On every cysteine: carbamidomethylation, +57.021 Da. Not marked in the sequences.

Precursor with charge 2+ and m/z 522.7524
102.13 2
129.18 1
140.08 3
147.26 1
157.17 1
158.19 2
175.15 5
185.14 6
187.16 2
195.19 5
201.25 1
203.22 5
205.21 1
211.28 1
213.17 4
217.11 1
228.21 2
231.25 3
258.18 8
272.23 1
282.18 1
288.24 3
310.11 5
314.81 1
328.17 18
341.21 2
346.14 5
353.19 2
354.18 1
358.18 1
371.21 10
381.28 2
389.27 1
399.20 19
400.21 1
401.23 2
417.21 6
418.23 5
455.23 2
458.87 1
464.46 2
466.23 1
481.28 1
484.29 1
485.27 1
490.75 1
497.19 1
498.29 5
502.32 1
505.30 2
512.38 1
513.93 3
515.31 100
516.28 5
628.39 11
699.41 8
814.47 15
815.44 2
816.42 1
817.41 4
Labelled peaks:
- y1-NH3, 158.19
- y1, 175.15
- a2, 203.22
- b2-H2O, 213.17
- b2, 231.25
- y5++, 258.18
- b3-H2O, 328.17
- b3, 346.14
- b4-H2O, 399.20
- b4, 417.21
- y4, 418.23
- y5-NH3, 498.29
- p-H2O++, 513.93
- y5, 515.31
- y5 13C, 516.28
- y6, 628.39
- y7, 699.41
- y8, 814.47
- y8 13C, 815.44
Leading candidate: ETDALPGGER, 0.99
Elemental formula: C42H69N13O18
Precursor error: +1.8 ppm
Backbone bonds with an ion: 6 of 9
Observed mass: 1043.490 Da
Order not shown by the fragments: E1-T2, G7-E9

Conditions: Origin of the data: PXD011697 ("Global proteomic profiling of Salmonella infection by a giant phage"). The sample material stems from Salmonella phage SPN3US. Sample conditions: material: cells; medium: M9CA medium with glucose. Enzyme: trypsin. Source instrument: Orbitrap Fusion Lumos. Low-resolution MS/MS; allow 0.5 m/z on fragment masses.